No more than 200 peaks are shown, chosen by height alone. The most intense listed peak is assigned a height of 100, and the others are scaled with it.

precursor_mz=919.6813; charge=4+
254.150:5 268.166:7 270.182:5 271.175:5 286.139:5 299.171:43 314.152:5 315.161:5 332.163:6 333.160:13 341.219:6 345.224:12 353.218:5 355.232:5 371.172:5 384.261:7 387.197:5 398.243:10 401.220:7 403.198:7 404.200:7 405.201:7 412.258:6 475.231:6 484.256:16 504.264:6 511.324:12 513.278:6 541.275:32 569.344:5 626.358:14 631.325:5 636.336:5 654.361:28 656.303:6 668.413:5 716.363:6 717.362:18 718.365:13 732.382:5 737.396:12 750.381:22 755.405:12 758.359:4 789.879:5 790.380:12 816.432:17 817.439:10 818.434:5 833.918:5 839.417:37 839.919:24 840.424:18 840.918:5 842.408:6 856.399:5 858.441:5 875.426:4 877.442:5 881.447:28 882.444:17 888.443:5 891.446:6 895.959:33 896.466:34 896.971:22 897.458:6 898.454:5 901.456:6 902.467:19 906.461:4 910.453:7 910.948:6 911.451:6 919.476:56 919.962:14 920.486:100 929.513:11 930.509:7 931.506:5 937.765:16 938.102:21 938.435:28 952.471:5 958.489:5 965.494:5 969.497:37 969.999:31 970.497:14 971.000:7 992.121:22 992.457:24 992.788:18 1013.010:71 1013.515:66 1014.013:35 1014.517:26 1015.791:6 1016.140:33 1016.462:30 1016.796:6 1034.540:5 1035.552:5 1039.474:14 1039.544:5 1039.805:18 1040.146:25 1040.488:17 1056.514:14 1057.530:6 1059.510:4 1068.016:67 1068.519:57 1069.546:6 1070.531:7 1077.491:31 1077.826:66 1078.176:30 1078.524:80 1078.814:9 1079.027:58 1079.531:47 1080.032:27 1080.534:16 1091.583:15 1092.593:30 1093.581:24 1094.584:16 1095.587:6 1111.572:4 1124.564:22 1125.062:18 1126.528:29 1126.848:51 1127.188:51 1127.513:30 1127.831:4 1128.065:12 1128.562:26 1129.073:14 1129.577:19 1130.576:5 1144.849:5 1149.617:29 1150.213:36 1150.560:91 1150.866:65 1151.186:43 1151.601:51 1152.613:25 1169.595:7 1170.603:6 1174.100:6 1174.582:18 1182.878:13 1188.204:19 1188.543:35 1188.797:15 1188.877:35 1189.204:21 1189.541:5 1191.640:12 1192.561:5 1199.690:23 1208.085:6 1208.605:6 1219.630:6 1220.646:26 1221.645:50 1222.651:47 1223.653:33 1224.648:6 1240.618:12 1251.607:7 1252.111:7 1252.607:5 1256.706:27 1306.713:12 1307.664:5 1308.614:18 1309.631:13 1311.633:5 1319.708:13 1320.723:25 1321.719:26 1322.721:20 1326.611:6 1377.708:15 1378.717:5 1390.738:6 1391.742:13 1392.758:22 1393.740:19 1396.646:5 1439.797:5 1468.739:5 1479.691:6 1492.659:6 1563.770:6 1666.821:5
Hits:
* INAFNAAYGTESC[+57.0215]VMSFIVNRPSNEPGFYLER and a sodium ion in place of a proton (+21.982 Da), position not fixed by the fragments (90%)
Species: Phaeodactylum tricornutum | Neutral mass: 3674.696 Da
Peaks accounted for: 1078.524 [y18 2+], 1013.010 [y17 2+], 1013.515 [y17 2+ iso1], 1077.826 [y28 3+ iso1], 1079.027 [y18 2+ iso1], 1079.531 [y18 2+ iso2], 299.171 [b3], 839.417 [y14 2+], 969.497 [y16 2+], 1188.543 [y31 3+ iso1], 1014.013 [y17 2+ iso2], 1188.877 [y31 3+ iso2], 896.466 [y15 2+ iso1], 895.959 [y15 2+], 969.999 [y16 2+ iso1], 1077.491 [y28 3+], 1126.528 [y29 3+], 881.447 [y7], 938.435 [y24 3+ iso2], 1080.032 [y18 2+ iso3], 1014.517 [y17 2+ iso3], 1128.562 [y19 2+ iso1], 1040.146 [y27 3+ iso2], 839.919 [y14 2+ iso1], 992.457 [y25 3+ iso1], 992.121 [y25 3+], 896.971 [y15 2+ iso2], 938.102 [y24 3+ iso1], 1189.204 [y31 3+ iso3], 1188.204 [y31 3+], 1129.577 [y19 2+ iso3], 1039.805 [y27 3+ iso1], 840.424 [y14 2+ iso2], 992.788 [y25 3+ iso2], 1308.614 [y11], 882.444 [y7 iso1], 1040.488 [y27 3+ iso3], 937.765 [y24 3+], 1039.474 [y27 3+], 1129.073 [y19 2+ iso2], 970.497 [y16 2+ iso2], 1128.065 [y19 2+], 1252.111 [y21 2+ iso1], 1251.607 [y21 2+], 971.000 [y16 2+ iso3], 1208.085 [y20 2+], 1015.791 [y26 3+], 631.325 [b6], 789.879 [y13 2+], 271.175 [a3], 1252.607 [y21 2+ iso2]

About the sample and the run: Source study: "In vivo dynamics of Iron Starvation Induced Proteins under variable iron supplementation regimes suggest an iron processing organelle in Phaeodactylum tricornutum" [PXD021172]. The biological source of the sample is Phaeodactylum tricornutum. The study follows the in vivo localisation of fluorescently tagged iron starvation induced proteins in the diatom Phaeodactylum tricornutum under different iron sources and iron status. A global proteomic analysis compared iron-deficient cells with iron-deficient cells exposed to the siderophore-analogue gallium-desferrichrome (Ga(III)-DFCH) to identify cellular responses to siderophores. Sample conditions: material: cells. Peptides were produced with trypsin as the protease. The peptides were measured on Q Exactive Plus.